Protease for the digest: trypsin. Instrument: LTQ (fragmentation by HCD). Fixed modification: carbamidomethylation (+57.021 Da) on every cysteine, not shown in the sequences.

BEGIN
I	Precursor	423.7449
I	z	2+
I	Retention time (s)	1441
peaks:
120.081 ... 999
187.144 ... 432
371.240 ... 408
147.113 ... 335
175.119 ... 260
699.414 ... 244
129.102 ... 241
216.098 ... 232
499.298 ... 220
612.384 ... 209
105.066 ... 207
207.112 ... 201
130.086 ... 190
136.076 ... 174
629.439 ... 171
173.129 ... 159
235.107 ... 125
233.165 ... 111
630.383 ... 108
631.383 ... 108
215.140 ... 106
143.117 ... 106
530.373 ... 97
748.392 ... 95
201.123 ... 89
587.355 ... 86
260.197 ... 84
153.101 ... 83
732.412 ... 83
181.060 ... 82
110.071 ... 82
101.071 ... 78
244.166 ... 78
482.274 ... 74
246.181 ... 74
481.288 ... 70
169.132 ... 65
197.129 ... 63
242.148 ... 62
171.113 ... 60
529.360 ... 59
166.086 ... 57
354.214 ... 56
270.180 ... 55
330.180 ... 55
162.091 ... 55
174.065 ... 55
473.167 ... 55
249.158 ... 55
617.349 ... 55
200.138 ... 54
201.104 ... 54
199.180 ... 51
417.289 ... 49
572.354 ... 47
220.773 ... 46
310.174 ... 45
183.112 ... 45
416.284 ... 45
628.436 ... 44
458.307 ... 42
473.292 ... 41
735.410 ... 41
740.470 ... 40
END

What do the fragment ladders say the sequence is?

Neutral mass 845.475 Da (precursor m/z 423.7449, 2+).

y ladder from the C-terminus, baseline water + proton = 19.018:
y1 175.119: +156.101 = R
y3 371.240: +196.121 = maybe P + V; order not shown
y4 499.298: +128.058 = Q
y5 612.384: +113.086 = L/I
y6 699.414: +87.030 = S
What remains between the final y ion and the whole peptide (MH+)? 147.07 = F

From these steps alone: FSLQ[196.121]R. I and L are not distinguished.

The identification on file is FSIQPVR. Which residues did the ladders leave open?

PV accounts for the 196.121 gap (calc. 196.121).
Whole peptide: calculated 845.476 Da, measured 845.475.

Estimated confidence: 0.99
Fragment matches: immonium F (120.081); y3+ (371.240); y1+ (175.119); y6+ (699.414); y4+ (499.298); y5+ (612.384); a2+ (207.112); b2+ (235.107); immonium Q (101.071); y4-NH3+ (482.274); y4-H2O+ (481.288); y3-NH3+ (354.214); b3-H2O+ (330.180)